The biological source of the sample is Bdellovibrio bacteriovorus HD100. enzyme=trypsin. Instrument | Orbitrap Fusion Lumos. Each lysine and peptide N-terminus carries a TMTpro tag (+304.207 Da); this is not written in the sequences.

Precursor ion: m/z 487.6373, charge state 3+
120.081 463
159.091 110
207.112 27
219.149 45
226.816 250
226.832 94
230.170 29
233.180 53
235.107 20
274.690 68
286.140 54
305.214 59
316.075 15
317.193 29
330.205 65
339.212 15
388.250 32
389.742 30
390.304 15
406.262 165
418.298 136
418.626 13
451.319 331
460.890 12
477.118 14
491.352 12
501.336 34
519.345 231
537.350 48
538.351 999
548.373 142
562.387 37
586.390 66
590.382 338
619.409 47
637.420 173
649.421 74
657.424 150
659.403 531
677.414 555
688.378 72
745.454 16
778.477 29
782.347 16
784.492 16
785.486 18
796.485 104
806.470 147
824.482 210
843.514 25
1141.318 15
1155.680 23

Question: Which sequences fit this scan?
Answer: TLASFVSK
Conf.: 99%

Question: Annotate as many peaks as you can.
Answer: 120.081 (immonium F), 207.112 (internal SF-CO), 235.107 (internal SF), 305.214 (whole tag), 406.262 (b1), 451.319 (y1), 491.352 (a2), 501.336 (b2-H2O), 519.345 (b2), 538.351 (y2), 562.387 (a3), 590.382 (b3), 619.409 (y3-H2O), 637.420 (y3), 649.421 (a4), 659.403 (b4-H2O), 677.414 (b4), 784.492 (y4), 796.485 (a5), 806.470 (b5-H2O), 824.482 (b5)

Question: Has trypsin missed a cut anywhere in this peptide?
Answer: Missed cleavages: none.

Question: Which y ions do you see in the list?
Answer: y1, y2, y3 and y4.

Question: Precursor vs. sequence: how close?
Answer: Taking 487.6371 as the calculated m/z, the error equals +0.3 ppm.